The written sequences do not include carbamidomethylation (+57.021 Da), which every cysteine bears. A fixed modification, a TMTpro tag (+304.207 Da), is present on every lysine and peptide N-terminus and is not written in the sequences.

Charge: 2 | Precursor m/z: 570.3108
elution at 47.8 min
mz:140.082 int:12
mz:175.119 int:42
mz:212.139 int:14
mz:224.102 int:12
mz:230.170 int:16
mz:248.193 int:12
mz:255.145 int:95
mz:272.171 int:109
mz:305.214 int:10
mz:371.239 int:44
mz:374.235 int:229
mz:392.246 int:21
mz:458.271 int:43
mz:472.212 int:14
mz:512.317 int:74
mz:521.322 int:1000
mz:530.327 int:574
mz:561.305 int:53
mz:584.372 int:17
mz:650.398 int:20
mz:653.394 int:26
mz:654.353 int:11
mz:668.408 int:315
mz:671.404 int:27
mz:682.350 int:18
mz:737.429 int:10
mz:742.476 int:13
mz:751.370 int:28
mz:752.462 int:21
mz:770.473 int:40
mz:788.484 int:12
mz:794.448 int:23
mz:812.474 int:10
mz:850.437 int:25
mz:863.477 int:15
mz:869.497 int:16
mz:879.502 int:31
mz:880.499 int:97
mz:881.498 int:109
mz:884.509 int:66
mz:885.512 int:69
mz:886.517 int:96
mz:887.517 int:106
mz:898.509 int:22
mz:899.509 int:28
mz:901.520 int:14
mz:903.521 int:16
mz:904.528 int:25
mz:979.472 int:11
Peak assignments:
175.12 → y1
272.17 → y2
371.24 → y3
458.27 → y4
668.41 → y6
472.21 → b1
682.35 → b3
255.15 → y2-NH3
650.40 → y6-H2O
584.37 → b3-H3PO4
671.40 → b4-H3PO4
751.37 → b4-H2O
770.47 → b5-H3PO4
850.44 → b5-H2O
654.35 → a3
521.32 → precursor-H3PO4²⁺
561.31 → precursor-H2O²⁺
305.21 → whole tag
Ranked matches:
1. S[+79.9663]PLSVPR (confidence 0.99)
Modified residues: phosphorylation on S1
Elemental formula: C41[13C]7H84N11[15N]2O16P
Monoisotopic mass: 1138.6072 Da
Mass error: -0.1 ppm
Cleavages seen: 5 of 6
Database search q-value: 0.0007
Measured neutral mass: 1138.607 Da
Order not shown by the fragments: P2-L3

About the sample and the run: Derived from Homo sapiens. Recorded for this sample: run type: fraction series; extract: Fe-NTA phosphopeptide enrichment; fraction: 6. For digestion, trypsin was used. Instrument = Orbitrap Ascend; fragmentation = HCD.